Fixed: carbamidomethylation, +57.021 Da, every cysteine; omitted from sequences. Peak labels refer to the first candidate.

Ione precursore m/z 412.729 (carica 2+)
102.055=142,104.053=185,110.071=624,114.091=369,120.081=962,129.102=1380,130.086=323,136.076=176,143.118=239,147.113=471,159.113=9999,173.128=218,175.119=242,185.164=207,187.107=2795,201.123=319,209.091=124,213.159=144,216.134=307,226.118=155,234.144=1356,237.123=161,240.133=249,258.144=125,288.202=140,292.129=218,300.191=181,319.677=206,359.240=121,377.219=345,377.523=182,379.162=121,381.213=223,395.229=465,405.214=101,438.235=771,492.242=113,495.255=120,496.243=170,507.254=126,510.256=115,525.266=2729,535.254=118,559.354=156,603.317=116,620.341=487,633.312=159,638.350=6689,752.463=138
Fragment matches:
147.113 y1 +K
234.144 y2 +S
381.213 y3 +F
438.235 y4 +G
525.266 y5 +S
638.350 y6 +L
319.677 y6^2
187.107 b2 +SV
300.191 b3 +L
129.102 y1-18
130.086 y1-17
216.134 y2-18
507.254 y5-18
620.341 y6-18
159.113 a2
173.128 int LS-28
185.164 int VL-28
201.123 int LS
213.159 int VL
240.133 int LSG-18
258.144 int LSG
292.129 int SGF
379.162 int SGFS
405.214 int LSGF
120.081 imm F
Candidates:
1. SVLSGFSK | 0.99
Modified residues: none; Monoisotopic mass: 823.4440 Da; Share of listed intensity explained: 86%; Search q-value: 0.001; Peptide ends: one end was not made by the enzyme; Order not fixed by the main ion series: S1-V2

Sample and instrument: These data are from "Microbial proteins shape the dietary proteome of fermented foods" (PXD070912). The sample was digested using trypsin. Mass spectrometer: Orbitrap Exploris 480. Fragmentation method: HCD.